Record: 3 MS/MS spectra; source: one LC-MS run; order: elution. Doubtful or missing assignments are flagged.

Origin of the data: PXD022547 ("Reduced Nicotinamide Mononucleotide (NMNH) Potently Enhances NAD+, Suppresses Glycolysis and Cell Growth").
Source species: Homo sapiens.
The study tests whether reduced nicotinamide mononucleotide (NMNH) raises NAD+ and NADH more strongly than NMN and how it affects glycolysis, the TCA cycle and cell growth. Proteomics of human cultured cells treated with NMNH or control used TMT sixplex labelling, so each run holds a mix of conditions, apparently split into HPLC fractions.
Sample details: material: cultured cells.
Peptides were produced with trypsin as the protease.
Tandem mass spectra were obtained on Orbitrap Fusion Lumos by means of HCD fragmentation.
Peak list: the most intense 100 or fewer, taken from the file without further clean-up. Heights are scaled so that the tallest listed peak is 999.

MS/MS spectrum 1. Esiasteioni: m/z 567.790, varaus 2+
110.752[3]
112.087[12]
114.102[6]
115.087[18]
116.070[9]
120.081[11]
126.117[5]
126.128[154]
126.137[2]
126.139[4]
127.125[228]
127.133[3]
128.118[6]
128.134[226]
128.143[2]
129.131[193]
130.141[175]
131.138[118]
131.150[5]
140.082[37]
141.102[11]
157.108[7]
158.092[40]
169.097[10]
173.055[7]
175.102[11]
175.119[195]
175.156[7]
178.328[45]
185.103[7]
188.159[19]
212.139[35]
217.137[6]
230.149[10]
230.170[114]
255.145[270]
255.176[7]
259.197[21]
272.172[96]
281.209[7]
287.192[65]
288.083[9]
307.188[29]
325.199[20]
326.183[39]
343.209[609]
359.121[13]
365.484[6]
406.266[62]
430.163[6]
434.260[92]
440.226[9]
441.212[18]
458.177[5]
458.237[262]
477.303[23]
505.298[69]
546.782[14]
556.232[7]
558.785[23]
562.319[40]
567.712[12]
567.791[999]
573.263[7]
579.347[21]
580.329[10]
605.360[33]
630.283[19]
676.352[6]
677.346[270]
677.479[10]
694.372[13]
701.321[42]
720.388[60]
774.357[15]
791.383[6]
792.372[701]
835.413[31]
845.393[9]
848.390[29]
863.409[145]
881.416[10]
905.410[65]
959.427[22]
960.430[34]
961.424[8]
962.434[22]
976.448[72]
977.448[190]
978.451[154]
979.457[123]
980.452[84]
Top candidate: [TMT6plex]-GFAGDDAPR
Conf.: 0.99
Modified residues: a TMT 6/10/11-plex tag on the N-terminus
Monoisotopic mass: 1133.5668 Da
Fragment matches: 175.119 (y_1); 272.172 (y_2); 343.209 (y_3); 458.237 (y_4); 573.263 (y_5); 630.283 (y_6); 701.321 (y_7); 848.390 (y_8); 287.192 (b_1); 434.260 (b_2); 505.298 (b_3); 562.319 (b_4); 677.346 (b_5); 792.372 (b_6); 863.409 (b_7); 157.108 (y_1-H2O); 158.092 (y_1-NH3); 255.145 (y_2-NH3); 325.199 (y_3-H2O); 326.183 (y_3-NH3); 440.226 (y_4-H2O); 441.212 (y_4-NH3); 556.232 (y_5-NH3); 774.357 (b_6-H2O); 845.393 (b_7-H2O); 259.197 (a_1); 406.266 (a_2); 477.303 (a_3); 835.413 (a_7); 558.785 (precursor-H2O++); 567.791 (precursor++); 141.102 (AP-CO internal); 169.097 (AP internal); 173.055 (GD internal); 288.083 (GDD internal); 359.121 (AGDD internal); 112.087 (imm R-NH3); 120.081 (imm F); 230.170 (whole tag); 126.117 (reporter); 126.128 (reporter); 126.137 (reporter); 127.125 (reporter); 127.133 (reporter); 128.134 (reporter); 128.143 (reporter); 129.131 (reporter); 130.141 (reporter); 131.138 (reporter); 131.150 (reporter)

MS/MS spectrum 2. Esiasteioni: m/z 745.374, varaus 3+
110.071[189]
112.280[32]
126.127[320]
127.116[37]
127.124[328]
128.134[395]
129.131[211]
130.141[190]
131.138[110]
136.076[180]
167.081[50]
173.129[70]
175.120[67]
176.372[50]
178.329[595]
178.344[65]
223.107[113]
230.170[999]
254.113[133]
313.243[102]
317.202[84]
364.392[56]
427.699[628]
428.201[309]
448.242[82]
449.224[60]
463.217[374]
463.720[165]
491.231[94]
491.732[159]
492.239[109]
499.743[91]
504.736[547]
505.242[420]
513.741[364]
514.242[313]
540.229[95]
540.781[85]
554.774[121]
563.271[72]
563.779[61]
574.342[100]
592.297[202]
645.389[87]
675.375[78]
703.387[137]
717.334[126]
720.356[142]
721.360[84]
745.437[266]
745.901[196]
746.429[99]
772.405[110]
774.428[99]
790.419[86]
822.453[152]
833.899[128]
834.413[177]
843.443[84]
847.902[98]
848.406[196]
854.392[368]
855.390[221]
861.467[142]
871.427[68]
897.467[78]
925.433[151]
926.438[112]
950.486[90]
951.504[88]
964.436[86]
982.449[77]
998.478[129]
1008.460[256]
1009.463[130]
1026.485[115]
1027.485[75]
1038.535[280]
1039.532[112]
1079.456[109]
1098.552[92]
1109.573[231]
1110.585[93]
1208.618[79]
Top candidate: HYRGPAGDATVASEK[TMT6plex]ESVM
Conf.: 0.90
Modified residues: a TMT 6/10/11-plex tag on K15
Monoisotopic mass: 2233.1000 Da
Species: Homo sapiens
Fragment matches: 822.453 (y_5); 951.504 (y_6); 1038.535 (y_7); 1109.573 (y_8); 854.392 (b_8); 427.699 (b_8++); 925.433 (b_9); 463.217 (b_9++); 1026.485 (b_10); 513.741 (b_10++); 563.271 (b_11++); 1008.460 (b_10-H2O); 504.736 (b_10-H2O++); 998.478 (a_10); 574.342 (SEK[TMT6plex] internal); 703.387 (SEK[TMT6plex]E internal); 110.071 (imm H); 136.076 (imm Y); 230.170 (whole tag); 126.127 (reporter); 127.124 (reporter); 128.134 (reporter); 129.131 (reporter); 130.141 (reporter); 131.138 (reporter); 428.201 (b_8++ M+1); 463.720 (b_9++ M+1); 505.242 (b_10-H2O++ M+1); 514.242 (b_10++ M+1); 855.390 (b_8 M+1); 926.438 (b_9 M+1); 1009.463 (b_10-H2O M+1); 1027.485 (b_10 M+1); 1039.532 (y_7 M+1); 1110.585 (y_8 M+1)

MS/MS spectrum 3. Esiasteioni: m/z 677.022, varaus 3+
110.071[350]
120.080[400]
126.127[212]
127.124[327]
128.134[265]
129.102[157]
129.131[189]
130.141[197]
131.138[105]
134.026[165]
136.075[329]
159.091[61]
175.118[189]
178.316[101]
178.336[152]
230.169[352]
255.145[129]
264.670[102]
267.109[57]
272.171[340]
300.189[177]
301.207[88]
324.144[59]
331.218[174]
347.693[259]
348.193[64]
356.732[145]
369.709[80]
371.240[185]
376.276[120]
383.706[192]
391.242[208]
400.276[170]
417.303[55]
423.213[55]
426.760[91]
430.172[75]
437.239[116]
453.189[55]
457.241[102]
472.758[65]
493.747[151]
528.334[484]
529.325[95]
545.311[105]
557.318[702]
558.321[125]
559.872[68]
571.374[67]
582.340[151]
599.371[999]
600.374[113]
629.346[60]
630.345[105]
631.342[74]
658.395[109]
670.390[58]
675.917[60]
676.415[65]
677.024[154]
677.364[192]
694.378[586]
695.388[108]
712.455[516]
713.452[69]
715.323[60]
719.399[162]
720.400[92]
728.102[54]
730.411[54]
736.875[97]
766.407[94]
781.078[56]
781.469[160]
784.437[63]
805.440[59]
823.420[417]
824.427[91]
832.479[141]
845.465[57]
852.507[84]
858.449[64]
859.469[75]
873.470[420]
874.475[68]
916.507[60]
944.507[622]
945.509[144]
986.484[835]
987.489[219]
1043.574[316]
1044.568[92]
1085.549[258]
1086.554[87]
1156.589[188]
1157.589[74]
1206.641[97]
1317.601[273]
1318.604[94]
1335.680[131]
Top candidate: no reliable match